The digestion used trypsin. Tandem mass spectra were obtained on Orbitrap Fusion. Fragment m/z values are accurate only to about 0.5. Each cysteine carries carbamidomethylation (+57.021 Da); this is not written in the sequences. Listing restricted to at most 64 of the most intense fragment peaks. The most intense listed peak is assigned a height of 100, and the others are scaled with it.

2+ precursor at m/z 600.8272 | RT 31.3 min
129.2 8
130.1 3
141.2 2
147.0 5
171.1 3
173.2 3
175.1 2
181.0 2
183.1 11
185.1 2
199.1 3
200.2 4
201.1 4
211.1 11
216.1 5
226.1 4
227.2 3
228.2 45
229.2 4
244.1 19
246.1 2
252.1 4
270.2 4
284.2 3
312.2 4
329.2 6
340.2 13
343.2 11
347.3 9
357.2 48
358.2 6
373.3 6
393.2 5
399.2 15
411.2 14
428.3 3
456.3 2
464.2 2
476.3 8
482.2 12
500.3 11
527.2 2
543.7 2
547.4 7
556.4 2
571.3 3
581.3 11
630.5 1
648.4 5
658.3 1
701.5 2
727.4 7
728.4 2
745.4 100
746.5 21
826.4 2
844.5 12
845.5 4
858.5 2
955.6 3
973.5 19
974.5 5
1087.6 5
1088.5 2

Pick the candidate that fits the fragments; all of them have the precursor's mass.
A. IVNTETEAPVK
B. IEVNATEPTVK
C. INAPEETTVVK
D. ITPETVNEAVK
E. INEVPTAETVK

Candidate E.

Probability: 0.99
Fragment annotation: 147.0: y_1, 246.1: y_2, 347.3: y_3, 476.3: y_4, 547.4: y_5, 648.4: y_6, 745.4: y_7, 373.3: y_7(2+), 844.5: y_8, 973.5: y_9, 1087.6: y_10, 228.2: b_2, 357.2: b_3, 456.3: b_4, 129.2: y_1-H2O, 727.4: y_7-H2O, 211.1: b_2-NH3, 340.2: b_3-NH3, 200.2: a_2, 428.3: a_4, 358.2: b_3 iso1, 746.5: y_7 iso1, 845.5: y_8 iso1, 974.5: y_9 iso1, 1088.5: y_10 iso1